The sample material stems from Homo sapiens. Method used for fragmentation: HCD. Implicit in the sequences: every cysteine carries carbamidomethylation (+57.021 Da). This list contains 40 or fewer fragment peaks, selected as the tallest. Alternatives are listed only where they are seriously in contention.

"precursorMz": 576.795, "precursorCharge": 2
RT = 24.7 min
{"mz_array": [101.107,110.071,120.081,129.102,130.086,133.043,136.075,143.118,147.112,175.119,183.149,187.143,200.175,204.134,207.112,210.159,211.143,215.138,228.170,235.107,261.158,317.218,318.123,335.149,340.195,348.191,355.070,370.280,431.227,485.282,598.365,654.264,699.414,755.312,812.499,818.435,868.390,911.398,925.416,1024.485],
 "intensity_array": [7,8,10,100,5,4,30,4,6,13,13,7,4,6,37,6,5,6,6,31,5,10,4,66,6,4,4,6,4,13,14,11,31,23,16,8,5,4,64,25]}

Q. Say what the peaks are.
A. y1 (175.119), y2 (335.149), y5 (654.264), y6 (755.312), y7 (868.390), y8 (925.416), y9 (1024.485), b2 (228.170), b8 (818.435), y2-NH3 (318.123), b2-H2O (210.159), b2-NH3 (211.143), a1 (101.107), a2 (200.175), internal LT-CO (187.143), internal LT (215.138), imm. F (120.081), imm. C(cam) (133.043)

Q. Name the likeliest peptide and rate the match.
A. KVGLTGFDCR (0.99)